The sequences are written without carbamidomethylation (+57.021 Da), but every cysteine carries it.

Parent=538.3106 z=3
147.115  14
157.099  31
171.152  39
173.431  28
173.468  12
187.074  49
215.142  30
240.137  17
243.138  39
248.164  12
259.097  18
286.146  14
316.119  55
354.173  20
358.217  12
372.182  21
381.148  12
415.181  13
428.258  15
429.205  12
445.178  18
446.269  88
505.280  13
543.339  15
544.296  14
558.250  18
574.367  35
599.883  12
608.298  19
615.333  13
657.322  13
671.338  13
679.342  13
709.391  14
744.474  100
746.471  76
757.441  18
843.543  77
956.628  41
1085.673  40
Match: VGEEIEIVGIKPTTK
Probability correct: 99%
Modified residues: none; Molecular formula: C72H125N17O24; Error: +1.0 ppm; Matched intensity: 69%; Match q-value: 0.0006; Source protein: Elongation factor Tu (tuf, Q8R603); Position in protein: 239-253; Organism: Fusobacterium nucleatum; Precursor neutral mass: 1611.910 Da
Marked peaks:
- 147.115: y1
- 157.099: b2
- 187.074: internal-GE
- 215.142: internal-EI-CO
- 243.138: internal-EI
- 248.164: y2
- 259.097: internal-EE
- 286.146: b3
- 316.119: internal-GEE
- 354.173: internal-EEI-H2O
- 372.182: internal-EEI
- 428.258: y4-H2O
- 429.205: internal-GEEI
- 446.269: y4
- 543.339: y10²⁺
- 574.367: y5
- 599.883: y11²⁺
- 657.322: b6
- 744.474: y7
- 757.441: y14²⁺
- 843.543: y8
- 956.628: y9
- 1085.673: y10

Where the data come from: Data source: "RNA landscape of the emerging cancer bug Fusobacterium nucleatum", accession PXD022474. Sample origin: Fusobacterium nucleatum subsp. nucleatum ATCC 23726. Recorded for this sample: strain: ATCC 23726. The proteins were cleaved with trypsin. Instrument = Orbitrap Fusion; fragmentation = HCD.